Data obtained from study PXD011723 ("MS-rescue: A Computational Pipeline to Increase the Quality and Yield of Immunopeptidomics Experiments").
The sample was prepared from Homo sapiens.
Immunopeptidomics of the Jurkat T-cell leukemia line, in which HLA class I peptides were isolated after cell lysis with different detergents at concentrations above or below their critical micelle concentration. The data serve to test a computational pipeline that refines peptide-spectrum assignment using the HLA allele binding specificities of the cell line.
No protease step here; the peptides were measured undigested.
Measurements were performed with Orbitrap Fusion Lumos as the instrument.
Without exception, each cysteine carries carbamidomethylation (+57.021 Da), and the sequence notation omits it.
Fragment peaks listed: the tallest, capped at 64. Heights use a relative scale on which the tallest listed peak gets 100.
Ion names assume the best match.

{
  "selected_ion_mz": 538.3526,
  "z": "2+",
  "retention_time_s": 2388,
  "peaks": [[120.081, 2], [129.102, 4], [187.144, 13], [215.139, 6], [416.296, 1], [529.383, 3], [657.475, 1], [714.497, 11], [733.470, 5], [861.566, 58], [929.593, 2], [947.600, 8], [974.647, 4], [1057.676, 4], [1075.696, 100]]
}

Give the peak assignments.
{"y3 +IRK": 416.296, "y4 +I": 529.383, "y5 +K": 657.475, "y6 +G": 714.497, "y7 +F": 861.566, "y8 +I": 974.647, "b2 +TI": 215.139, "b8": 929.593, "y1-H2O": 129.102, "a2": 187.144, "prec": 1075.696, "imm. F": 120.081}

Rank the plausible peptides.
TIFGKIIRK
Confidence in the match: 0.99
Also possible: none found

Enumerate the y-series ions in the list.
y3, y4, y5, y6, y7 and y8.

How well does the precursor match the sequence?
The mass error is -0.7 ppm, as the calculated m/z is 538.3530.

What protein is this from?
Adenosine 5'-monophosphoramidase HINT1 (HINT1, P49773), residues 17 to 25.